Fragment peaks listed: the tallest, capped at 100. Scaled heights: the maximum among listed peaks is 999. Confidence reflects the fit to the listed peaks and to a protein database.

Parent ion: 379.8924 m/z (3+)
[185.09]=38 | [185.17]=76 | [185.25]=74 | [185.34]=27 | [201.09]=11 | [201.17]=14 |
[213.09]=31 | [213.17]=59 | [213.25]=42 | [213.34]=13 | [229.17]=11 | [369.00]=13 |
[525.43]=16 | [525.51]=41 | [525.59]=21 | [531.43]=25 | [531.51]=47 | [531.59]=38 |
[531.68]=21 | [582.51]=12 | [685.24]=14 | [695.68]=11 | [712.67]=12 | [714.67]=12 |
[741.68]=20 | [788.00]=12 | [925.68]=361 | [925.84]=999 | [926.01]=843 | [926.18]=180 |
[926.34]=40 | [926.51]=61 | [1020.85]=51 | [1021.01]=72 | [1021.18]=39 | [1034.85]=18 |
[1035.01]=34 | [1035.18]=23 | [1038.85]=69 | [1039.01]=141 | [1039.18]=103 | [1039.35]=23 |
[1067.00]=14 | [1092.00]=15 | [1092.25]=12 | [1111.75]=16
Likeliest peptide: not identified

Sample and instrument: Species in the dataset: Mycoplasmoides genitalium G37 and Mycoplasma mycoides subsp. capri str. GM12. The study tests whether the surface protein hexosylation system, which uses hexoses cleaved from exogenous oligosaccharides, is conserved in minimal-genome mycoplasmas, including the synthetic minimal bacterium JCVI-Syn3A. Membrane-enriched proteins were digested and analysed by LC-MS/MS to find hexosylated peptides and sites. Sample conditions: strain: JCVI-Syn3A; material: membrane-enriched cell fraction; genotype: synthetic minimal genome; medium: SP4 medium with 3 mg/mL maltose; time: stationary phase; extract: trypsin/Lys-C digest, C18 cleanup. Digestion was done with trypsin. Instrument used: LTQ Orbitrap Velos Pro. MS2 resolution: low (0.5 m/z tolerance).